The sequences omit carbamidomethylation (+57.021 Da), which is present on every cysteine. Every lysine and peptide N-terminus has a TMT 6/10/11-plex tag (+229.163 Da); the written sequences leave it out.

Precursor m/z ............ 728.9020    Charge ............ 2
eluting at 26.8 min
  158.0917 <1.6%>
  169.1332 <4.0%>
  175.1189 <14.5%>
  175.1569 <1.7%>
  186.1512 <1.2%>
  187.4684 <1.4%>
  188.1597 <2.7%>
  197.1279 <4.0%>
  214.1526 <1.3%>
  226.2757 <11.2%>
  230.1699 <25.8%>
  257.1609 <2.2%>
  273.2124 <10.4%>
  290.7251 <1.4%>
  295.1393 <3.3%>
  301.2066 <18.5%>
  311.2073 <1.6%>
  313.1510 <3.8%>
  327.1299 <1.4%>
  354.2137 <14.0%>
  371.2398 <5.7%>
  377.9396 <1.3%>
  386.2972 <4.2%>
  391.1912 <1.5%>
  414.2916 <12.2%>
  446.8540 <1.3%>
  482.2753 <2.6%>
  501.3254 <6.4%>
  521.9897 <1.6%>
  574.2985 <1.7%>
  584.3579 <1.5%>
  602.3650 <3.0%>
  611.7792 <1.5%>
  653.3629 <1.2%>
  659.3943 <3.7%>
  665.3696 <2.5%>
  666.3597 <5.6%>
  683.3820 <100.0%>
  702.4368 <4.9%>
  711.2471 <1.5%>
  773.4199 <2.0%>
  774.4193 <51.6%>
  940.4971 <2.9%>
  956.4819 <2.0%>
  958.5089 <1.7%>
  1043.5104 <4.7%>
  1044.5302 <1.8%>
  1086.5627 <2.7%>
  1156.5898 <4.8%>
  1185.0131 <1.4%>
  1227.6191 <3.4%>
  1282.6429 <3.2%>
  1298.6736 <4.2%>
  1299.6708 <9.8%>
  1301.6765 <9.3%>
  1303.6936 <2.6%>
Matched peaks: 175.1189 y1 +R, 371.2398 y3 +PV, 683.3820 y6 +PSQ, 956.4819 y9 +TGD, 1043.5104 y10 +S, 1156.5898 y11 +L, 301.2066 b1 +A, 414.2916 b2 +L, 501.3254 b3 +S, 602.3650 b4 +T, 659.3943 b5 +G, 774.4193 b6 +D, 958.5089 b8 +PS, 1086.5627 b9 +Q, 158.0917 y1-NH3, 257.1609 y2-NH3, 354.2137 y3-NH3, 482.2753 y4-NH3, 665.3696 y6-H2O, 666.3597 y6-NH3, 391.1912 y7-NH3²⁺, 584.3579 b4-H2O, 940.4971 b8-H2O, 273.2124 a1, 386.2972 a2, 169.1332 internal PV-CO, 197.1279 internal PV, 295.1393 internal PSQ-H2O, 313.1510 internal PSQ, 230.1699 whole tag
Top hit: ALSTGDPSQPVR - almost certain
Mods: only the fixed ones
Explained intensity: 81%
Backbone bonds with an ion: 9 of 11
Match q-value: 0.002
Taxon: Homo sapiens
Observed mass: 1455.789 Da
Cleavage: one end was not made by the enzyme

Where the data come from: Sample species: Homo sapiens. Recorded for this sample: strain: SaOS-2; material: osteosarcoma cells; tmt mix: MST4 overexpression and empty vector control, three replicates each. The proteins were cleaved with trypsin. Spectra were acquired by HCD fragmentation; the instrument was Orbitrap Fusion.